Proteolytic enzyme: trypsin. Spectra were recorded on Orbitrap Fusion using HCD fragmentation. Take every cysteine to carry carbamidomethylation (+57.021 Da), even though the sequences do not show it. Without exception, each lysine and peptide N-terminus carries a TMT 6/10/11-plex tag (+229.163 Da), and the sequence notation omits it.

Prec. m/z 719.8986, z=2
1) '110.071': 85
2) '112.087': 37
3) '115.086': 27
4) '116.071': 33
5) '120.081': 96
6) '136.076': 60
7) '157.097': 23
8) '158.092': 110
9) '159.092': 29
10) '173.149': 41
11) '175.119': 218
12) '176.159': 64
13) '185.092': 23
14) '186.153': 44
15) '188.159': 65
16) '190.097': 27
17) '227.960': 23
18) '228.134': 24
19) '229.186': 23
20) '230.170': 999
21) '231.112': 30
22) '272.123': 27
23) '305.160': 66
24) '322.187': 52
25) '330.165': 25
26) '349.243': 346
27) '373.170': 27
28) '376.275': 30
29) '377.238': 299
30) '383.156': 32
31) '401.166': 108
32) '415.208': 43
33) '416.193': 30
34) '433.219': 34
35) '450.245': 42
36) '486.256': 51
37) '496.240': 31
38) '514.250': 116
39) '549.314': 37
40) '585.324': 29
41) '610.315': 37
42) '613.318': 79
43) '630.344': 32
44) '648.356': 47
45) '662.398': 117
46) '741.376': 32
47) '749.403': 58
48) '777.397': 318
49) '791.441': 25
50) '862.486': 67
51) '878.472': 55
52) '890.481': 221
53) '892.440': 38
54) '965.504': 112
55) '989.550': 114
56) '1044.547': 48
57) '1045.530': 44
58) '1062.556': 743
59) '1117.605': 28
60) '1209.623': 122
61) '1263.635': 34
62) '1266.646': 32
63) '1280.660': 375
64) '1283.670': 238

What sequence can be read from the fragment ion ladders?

A neutral mass of 1437.783 Da follows from the precursor at m/z 719.8986 with charge 2+.

y-ion series, C-terminus onward, starting at 19.018 (water plus a proton):
y1 175.119: +156.101 = R
y2 322.187: +147.068 = F
y3 450.245: +128.058 = Q
y4 549.314: +99.069 = V
y5 662.398: +113.084 = L/I
y6 791.441: +129.043 = E
y7 878.472: +87.031 = S
y8 965.504: +87.032 = S
y9 1062.556: +97.052 = P
How far from the last y ion to MH+? 376.23 = F with the terminal +229.16

Starting from a proton (1.007), the b series reads from the N-terminus:
b1 377.238: +376.231 = F with the terminal +229.16
b(n) 648.356: +271.118 = a gap (could be D + R, in either order)
b(n) 777.397: +129.041 = E
b(n) 890.481: +113.084 = L/I
b(n) 989.550: +99.069 = V
b(n) 1117.605: +128.055 = Q
MH+ minus water minus the last b ion: 303.17 = a gap (could be F + R, in either order)

The match is FPSSELVQFR (calculated mass 1437.782 Da). Caveat: nothing in these steps tells L from I.

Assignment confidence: very high
What each peak is:
mz,ion
112.09,imm. R-NH3
120.08,imm. F
157.10,int(PS-CO)
158.09,y1-NH3
175.12,y1
185.09,int(PS)
228.13,int(VQ)
230.17,whole tag
272.12,int(PSS)
305.16,y2-NH3
322.19,y2
330.17,int(SEL)
349.24,a1
377.24,b1
401.17,int(PSSE)
433.22,y3-NH3
450.25,y3
514.25,int(PSSEL)
549.31,y4
613.32,int(PSSELV)
630.34,b4-H2O
648.36,b4
662.40,y5
749.40,a5
777.40,b5
791.44,y6
862.49,a6
878.47,y7
890.48,b6
965.50,y8
989.55,b7
1044.55,y9-H2O
1045.53,y9-NH3
1062.56,y9
1117.61,b8